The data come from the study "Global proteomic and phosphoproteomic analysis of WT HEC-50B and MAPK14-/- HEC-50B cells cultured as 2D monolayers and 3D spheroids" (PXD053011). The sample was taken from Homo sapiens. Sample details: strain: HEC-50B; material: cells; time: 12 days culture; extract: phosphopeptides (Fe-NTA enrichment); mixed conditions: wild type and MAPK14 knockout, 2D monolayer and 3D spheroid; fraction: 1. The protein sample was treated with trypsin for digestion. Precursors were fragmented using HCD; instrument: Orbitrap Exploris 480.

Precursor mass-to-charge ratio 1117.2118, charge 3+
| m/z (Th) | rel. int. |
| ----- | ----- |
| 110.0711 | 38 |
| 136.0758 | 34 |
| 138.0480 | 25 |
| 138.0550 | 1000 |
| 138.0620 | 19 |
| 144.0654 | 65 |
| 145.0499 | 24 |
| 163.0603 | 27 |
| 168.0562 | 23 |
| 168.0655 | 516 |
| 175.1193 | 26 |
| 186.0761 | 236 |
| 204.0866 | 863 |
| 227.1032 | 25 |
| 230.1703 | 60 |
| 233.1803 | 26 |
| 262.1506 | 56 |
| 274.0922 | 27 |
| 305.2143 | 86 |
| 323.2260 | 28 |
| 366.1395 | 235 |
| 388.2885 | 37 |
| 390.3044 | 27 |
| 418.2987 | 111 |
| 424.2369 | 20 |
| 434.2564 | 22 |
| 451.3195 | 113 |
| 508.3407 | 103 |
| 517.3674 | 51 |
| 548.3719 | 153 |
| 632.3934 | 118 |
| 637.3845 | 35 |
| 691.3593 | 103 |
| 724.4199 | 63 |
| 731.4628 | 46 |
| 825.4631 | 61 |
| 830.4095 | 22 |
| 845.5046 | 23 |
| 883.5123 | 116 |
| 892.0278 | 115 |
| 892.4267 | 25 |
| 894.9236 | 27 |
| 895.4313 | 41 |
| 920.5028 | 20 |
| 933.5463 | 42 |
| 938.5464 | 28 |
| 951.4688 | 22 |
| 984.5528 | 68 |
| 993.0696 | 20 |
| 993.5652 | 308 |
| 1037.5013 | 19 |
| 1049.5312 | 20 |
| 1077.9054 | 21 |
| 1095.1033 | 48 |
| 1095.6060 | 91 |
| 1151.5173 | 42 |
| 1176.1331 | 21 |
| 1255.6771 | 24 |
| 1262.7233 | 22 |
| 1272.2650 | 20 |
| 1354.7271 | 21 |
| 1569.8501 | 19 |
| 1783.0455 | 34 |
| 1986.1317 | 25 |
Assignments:
- 451.3195: y1 +K[TMTpro]
- 508.3407: y2 +G
- 637.3845: y3 +E
- 724.4199: y4 +S
- 825.4631: y5 +T
- 938.5464: y6 +L
- 418.2987: b1 +[TMTpro]-I
- 517.3674: b2 +V
- 632.3934: b3 +D
- 731.4628: b4 +V
- 845.5046: b5 +N
- 390.3044: a1
- 138.0550: HexNAc fragment oxonium
- 144.0654: HexNAc fragment oxonium
- 168.0655: HexNAc-2H2O oxonium
- 186.0761: HexNAc-H2O oxonium
- 204.0866: HexNAc oxonium
- 366.1395: HexHexNAc oxonium
- 892.0278: Y0²⁺
- 993.5652: Y1²⁺
- 1095.1033: Y2²⁺
- 1176.1331: Y3²⁺
- 1783.0455: Y0
- 1986.1317: Y1
- 305.2143: whole tag
- 1095.6060: Y2²⁺ 13C
Shortlist:
1) [TMTpro]-IVDVNLTSEGK[TMTpro] plus an N-glycan near 1566 Da; its composition is open, taking the precursor as the M+1 isotope peak | very likely, 90%